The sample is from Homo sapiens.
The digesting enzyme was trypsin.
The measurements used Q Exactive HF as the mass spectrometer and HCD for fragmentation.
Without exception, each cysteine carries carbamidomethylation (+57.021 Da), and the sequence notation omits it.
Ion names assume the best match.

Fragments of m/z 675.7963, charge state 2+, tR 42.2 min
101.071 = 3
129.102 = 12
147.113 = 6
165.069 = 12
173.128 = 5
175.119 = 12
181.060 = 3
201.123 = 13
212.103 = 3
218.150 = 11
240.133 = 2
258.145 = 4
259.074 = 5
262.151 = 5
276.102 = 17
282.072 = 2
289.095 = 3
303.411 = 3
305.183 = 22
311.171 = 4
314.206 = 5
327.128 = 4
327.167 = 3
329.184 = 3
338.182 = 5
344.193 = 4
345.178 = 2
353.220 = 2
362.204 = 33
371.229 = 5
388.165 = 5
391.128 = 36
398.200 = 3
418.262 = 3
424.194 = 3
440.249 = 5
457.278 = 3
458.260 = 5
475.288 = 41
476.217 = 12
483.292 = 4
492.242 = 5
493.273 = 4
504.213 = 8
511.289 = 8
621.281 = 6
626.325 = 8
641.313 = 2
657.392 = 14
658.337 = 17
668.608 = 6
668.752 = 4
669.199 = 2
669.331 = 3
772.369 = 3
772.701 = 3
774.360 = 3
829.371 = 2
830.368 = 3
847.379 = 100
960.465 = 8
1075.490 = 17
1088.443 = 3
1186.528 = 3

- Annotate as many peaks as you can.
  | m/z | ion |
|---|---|
| 101.071 | immonium Q |
| 175.119 | y1 |
| 212.103 | b2-CH4SO |
| 259.074 | b2-NH3 |
| 262.151 | y2 |
| 276.102 | b2 |
| 327.128 | b3-CH4SO |
| 391.128 | b3 |
| 424.194 | y7++ |
| 476.217 | a4 |
| 492.242 | y4 |
| 504.213 | b4 |
| 621.281 | y5 |
| 829.371 | y7-H2O |
| 847.379 | y7 |
| 960.465 | y8 |
| 1075.490 | y9 |
| 1186.528 | y10-NH3 |

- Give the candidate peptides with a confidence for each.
  M(ox)QDIPEETESR, 99%

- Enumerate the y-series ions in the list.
  y1, y2, y4, y5, y7, y8 and y9.

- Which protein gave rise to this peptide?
  Rho guanine nucleotide exchange factor 2 (ARHGEF2, Q92974), residues 967 to 977.

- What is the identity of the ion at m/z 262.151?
  The peak at m/z 262.151 is the ion y2, which here means the last 2 residues (SR), charge 1+.